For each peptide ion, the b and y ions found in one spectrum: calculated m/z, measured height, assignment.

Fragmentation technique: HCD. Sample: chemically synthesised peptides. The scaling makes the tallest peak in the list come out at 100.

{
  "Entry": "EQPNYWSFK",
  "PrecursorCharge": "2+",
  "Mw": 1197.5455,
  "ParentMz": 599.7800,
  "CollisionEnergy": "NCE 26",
  "masses": [941.45, 471.23, 258.11, 567.29, 381.21, 730.36, 844.40, 147.11, 294.18, 632.27],
  "heights": [100, 77, 24, 13, 9, 8, 6, 3, 3, 1],
  "label": ["y7", "y7++", "b2", "y4", "y3", "y5", "y6", "y1", "y2", "b5"]
}

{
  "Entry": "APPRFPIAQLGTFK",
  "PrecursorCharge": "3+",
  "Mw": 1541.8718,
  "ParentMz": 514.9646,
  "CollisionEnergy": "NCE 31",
  "masses": [687.90, 764.43, 169.10, 736.42, 333.69, 565.33, 452.25, 693.39, 569.32, 147.11, 390.23, 779.46, 294.18, 395.23, 285.16, 425.75, 850.49, 489.78, 639.37, 877.51, 978.55, 422.25, 1121.64, 546.32, 487.79],
  "heights": [100, 15, 11, 10, 8, 8, 8, 5, 5, 5, 5, 5, 4, 2, 2, 2, 2, 2, 1, 1, 1, 1, 1, 1, 1],
  "label": ["y12++", "y7", "b2", "y13++", "b6++", "y5", "y4", "y6", "b5", "y1", "b7++", "b7", "y2", "y3", "b5++", "b8++", "b8", "b9++", "y11++", "y8", "b9", "b4", "y10", "b10++", "y9++"]
}

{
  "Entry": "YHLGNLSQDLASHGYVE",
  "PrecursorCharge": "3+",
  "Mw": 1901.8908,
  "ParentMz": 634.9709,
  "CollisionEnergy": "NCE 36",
  "masses": [301.13, 148.06, 414.21, 698.36, 585.28, 247.13, 747.36, 1028.48, 762.34, 785.39, 604.27, 691.30, 457.23, 990.45, 471.24, 1212.60, 1299.63, 718.85, 875.43, 913.45, 1141.56, 1118.51, 514.74],
  "heights": [100, 87, 40, 31, 30, 26, 15, 12, 11, 10, 9, 6, 5, 5, 5, 5, 5, 4, 4, 3, 3, 3, 3],
  "label": ["b2", "y1", "b3", "b6", "b5", "y2", "b14++", "b9", "y7", "b7", "y5", "y6", "b8++", "y9", "b4", "b11", "b12", "b13++", "y8", "b8", "b10", "y10", "b9++"]
}

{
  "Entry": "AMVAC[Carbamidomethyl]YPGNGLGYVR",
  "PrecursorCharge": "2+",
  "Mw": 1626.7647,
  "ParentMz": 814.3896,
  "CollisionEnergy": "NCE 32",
  "masses": [932.49, 203.08, 1095.56, 302.15, 1255.59, 1326.63, 835.44, 373.19, 466.75, 175.12, 664.38, 494.27, 1425.69, 778.42, 548.28, 533.22, 274.19, 607.36, 437.25, 696.28],
  "heights": [100, 28, 25, 21, 20, 18, 7, 7, 6, 5, 5, 5, 4, 3, 3, 3, 2, 2, 1, 1],
  "label": ["y9", "b2", "y10", "b3", "y11", "y12", "y8", "b4", "y9++", "y1", "y6", "y4", "y13", "y7", "y10++", "b5", "y2", "y5", "y3", "b6"]
}

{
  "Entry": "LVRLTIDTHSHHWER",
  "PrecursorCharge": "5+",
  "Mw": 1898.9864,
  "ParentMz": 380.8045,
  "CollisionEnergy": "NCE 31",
  "masses": [490.24, 314.15, 627.30, 175.12, 363.84, 426.20, 330.15, 602.77, 494.73, 304.16, 851.39, 764.36, 545.25, 583.39, 369.26, 382.68, 402.18, 659.31, 185.13, 213.16, 563.29, 245.62, 482.34, 811.50, 766.37, 912.55, 988.45, 709.83, 696.48],
  "heights": [100, 70, 55, 44, 37, 36, 34, 34, 33, 30, 29, 25, 22, 18, 16, 14, 6, 4, 3, 3, 3, 3, 2, 2, 2, 2, 2, 1, 1],
  "label": ["y3", "y4++", "y4", "y1", "y8+++", "y6++", "y7+++", "y9++", "y7++", "y2", "y6", "y5", "y8++", "b5", "b3", "y5++", "y9+++", "y10++", "b3++", "b2", "y13+++", "y3++", "b4", "b7", "y12++", "b8", "y7", "y11++", "b6"]
}

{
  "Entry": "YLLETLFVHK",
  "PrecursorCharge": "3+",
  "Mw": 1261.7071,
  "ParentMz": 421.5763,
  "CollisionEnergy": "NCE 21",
  "masses": [493.79, 550.33, 530.31, 744.44, 277.15, 873.48, 383.24, 284.17, 265.66, 643.39, 620.33, 437.25, 147.11, 372.72, 519.28, 322.20, 390.24, 986.57],
  "heights": [100, 35, 27, 25, 20, 15, 10, 8, 7, 6, 6, 5, 5, 5, 3, 3, 2, 2],
  "label": ["y8++", "y9++", "y4", "y6", "b2", "y7", "y3", "y2", "y4++", "y5", "b5", "y7++", "y1", "y6++", "b4", "y5++", "b3", "y8"]
}

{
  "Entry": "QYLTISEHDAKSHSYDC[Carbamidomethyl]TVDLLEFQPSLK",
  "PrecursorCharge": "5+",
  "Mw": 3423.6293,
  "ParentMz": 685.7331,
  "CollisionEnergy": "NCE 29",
  "masses": [444.28, 848.45, 719.41, 784.35, 961.54, 1176.02, 572.34, 147.11, 292.13, 260.20, 1189.65, 360.21, 405.21, 347.23, 712.98, 481.27, 756.37],
  "heights": [100, 91, 76, 27, 26, 21, 14, 13, 12, 10, 9, 7, 7, 6, 6, 6, 4],
  "label": ["y4", "y7", "y6", "b20+++", "y8", "b20++", "y5", "y1", "b2", "y2", "y10", "y6++", "b3", "y3", "b18+++", "y8++", "y19+++"]
}

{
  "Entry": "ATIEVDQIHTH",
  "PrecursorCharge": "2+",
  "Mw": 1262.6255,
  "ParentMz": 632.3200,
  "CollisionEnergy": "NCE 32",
  "masses": [978.46, 750.35, 849.42, 394.18, 173.09, 257.12, 156.08, 415.22, 635.33, 1091.55, 507.27, 546.28, 425.21, 286.18, 489.74, 514.29, 629.31, 375.68, 596.80, 757.37, 1007.52, 1192.60, 870.46],
  "heights": [100, 97, 92, 76, 36, 34, 30, 29, 27, 27, 23, 12, 11, 8, 7, 4, 3, 3, 2, 2, 2, 2, 1],
  "label": ["y8", "y6", "y7", "y3", "b2", "y2", "y1", "b4", "y5", "y9", "y4", "y9++", "y7++", "b3", "y8++", "b5", "b6", "y6++", "y10++", "b7", "b9", "y10", "b8"]
}

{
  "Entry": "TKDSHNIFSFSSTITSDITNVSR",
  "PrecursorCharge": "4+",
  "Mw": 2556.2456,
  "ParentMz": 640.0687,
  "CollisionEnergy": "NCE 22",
  "masses": [576.31, 934.94, 556.27, 804.42, 689.39, 783.38, 726.84, 992.50, 891.45, 475.26, 796.39, 496.75, 833.91, 262.15, 695.00, 361.22, 446.23, 288.66, 472.24, 991.48, 877.42, 623.63, 764.39, 398.70],
  "heights": [100, 56, 47, 46, 41, 40, 38, 38, 34, 34, 27, 21, 20, 16, 16, 11, 10, 9, 9, 9, 8, 8, 7, 7],
  "label": ["y5", "b17++", "b15+++", "y7", "y6", "b14++", "b13++", "y9", "y8", "y4", "b7", "y9++", "b15++", "y2", "b19+++", "y3", "y8++", "y5++", "b8++", "b18++", "b16++", "b17+++", "y14++", "b7++"]
}

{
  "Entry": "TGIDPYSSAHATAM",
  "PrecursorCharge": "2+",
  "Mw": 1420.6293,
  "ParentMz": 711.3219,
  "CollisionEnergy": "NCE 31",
  "masses": [1035.46, 387.19, 518.23, 1150.48, 159.08, 775.34, 272.16, 530.24, 938.40, 150.06, 221.10, 688.31, 601.28, 601.28, 575.75],
  "heights": [100, 61, 40, 39, 35, 32, 26, 20, 17, 13, 13, 10, 10, 10, 8],
  "label": ["y10", "b4", "y10++", "y11", "b2", "y8", "b3", "y5", "y9", "y1", "y2", "y7", "y6", "b12++", "y11++"]
}

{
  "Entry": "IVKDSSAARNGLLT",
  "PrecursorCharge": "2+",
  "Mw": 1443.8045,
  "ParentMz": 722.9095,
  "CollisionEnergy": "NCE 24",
  "masses": [616.83, 663.38, 606.84, 1104.56, 989.54, 666.37, 1232.66, 213.16, 456.28, 902.51, 233.15, 673.40, 1212.67, 744.44, 543.31, 815.47, 550.30, 772.42, 341.25, 928.52, 630.35, 701.38, 521.79, 120.07],
  "heights": [100, 94, 50, 33, 17, 17, 15, 12, 12, 9, 8, 7, 7, 6, 6, 6, 4, 4, 4, 4, 4, 4, 2, 2],
  "label": ["y12++", "b13++", "b12++", "y11", "y10", "y13++", "y12", "b2", "b4", "y9", "y2", "y6", "b12", "y7", "b5", "y8", "b11++", "b8", "b3", "b9", "b6", "b7", "b10++", "y1"]
}

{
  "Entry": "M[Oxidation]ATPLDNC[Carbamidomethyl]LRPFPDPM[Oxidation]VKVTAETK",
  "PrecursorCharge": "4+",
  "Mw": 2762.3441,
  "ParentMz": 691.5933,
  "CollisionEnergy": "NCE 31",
  "masses": [560.31, 219.08, 815.42, 248.16, 320.13, 849.10, 147.11, 648.36, 666.35, 788.41, 745.37, 549.29, 776.45, 783.06, 1119.61, 765.37, 1117.55, 839.40, 707.03, 1174.09, 796.39, 388.73, 448.24],
  "heights": [100, 74, 64, 27, 25, 13, 9, 8, 7, 6, 6, 5, 5, 5, 5, 5, 4, 4, 3, 3, 3, 3, 2],
  "label": ["y10++", "b2", "y21+++", "y2", "b3", "y22+++", "y1", "y6", "y12++", "y14++", "y19+++", "y5", "y7", "y20+++", "y10", "b13++", "y19++", "b22+++", "y18+++", "y20++", "b21+++", "y7++", "y4"]
}

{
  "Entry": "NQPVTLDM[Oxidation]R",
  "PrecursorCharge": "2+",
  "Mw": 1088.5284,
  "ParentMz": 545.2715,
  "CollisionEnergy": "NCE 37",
  "masses": [847.43, 651.31, 243.11, 322.15, 750.38, 550.27, 175.12, 437.18, 424.22, 340.16],
  "heights": [100, 89, 67, 54, 30, 22, 21, 20, 14, 7],
  "label": ["y7", "y5", "b2", "y2", "y6", "y4", "y1", "y3", "y7++", "b3"]
}

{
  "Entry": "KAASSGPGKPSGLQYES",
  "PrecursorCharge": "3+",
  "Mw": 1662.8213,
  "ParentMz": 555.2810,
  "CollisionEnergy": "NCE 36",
  "masses": [106.05, 633.84, 569.81, 513.27, 502.26, 715.38, 784.43, 271.18, 235.09, 445.24, 656.34, 358.21, 200.14, 398.16, 779.90, 1138.62, 599.31, 484.76, 968.52, 880.40, 1025.54, 392.72, 441.25],
  "heights": [100, 99, 73, 53, 35, 27, 24, 22, 20, 18, 17, 16, 14, 10, 7, 4, 4, 3, 2, 2, 1, 1, 1],
  "label": ["y1", "b14++", "b13++", "b12++", "b6", "b15++", "b9", "b3", "y2", "b5", "b8", "b4", "b2", "y3", "b16++", "b13", "b7", "b11++", "b11", "y8", "b12", "b9++", "b10++"]
}